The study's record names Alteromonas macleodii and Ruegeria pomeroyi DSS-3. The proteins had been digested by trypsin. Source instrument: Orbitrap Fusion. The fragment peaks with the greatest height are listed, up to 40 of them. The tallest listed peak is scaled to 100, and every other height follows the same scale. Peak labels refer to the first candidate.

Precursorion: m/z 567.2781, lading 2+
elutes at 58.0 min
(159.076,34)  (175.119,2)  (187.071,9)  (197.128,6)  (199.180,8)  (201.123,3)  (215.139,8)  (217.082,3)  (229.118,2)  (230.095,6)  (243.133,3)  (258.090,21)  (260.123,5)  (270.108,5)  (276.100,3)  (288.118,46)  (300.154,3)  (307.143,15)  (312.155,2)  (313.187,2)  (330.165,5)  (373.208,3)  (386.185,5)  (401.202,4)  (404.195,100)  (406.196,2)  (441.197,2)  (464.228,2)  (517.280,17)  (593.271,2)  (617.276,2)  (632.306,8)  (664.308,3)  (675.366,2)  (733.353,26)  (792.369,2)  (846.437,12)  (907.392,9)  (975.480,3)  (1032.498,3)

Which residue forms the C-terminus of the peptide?
Residue: lysine (K).

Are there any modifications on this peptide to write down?
Yes, the following: carbamidomethylation on C9.

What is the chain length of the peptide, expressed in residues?
The peptide is 10 residues long.

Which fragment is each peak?
y2 +C[+57.0215]K = 307.14, y3 +P = 404.20, y4 +I = 517.28, y5 +D = 632.31, y6 +T = 733.35, y7 +I = 846.44, y8 +E = 975.48, y9 +G = 1032.50, b2 +TG = 159.08, b3 +E = 288.12, b4 +I = 401.20, b6 +TD = 617.28, y3-H2O = 386.19, b3-H2O = 270.11, a3 = 260.12, a4 = 373.21, int GE = 187.07, int IT-H2O = 197.13, int DI-CO = 201.12, int IT = 215.14, int TD = 217.08, int DI = 229.12, int PC[+57.0215]-CO = 230.10, int EI = 243.13, int PC[+57.0215] = 258.09, int GEI = 300.15, int ITD-H2O = 312.16, int ITD = 330.17

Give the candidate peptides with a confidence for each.
TGEITDIPC[+57.0215]K
Conf.: 99%
Runners-up: none found

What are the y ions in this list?
y2, y3, y4, y5, y6, y7, y8 and y9.

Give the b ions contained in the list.
b2, b3, b4 and b6.

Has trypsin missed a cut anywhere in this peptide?
No site was missed.

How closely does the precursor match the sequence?
The error is -1.6 ppm, given a calculated m/z of 567.2790.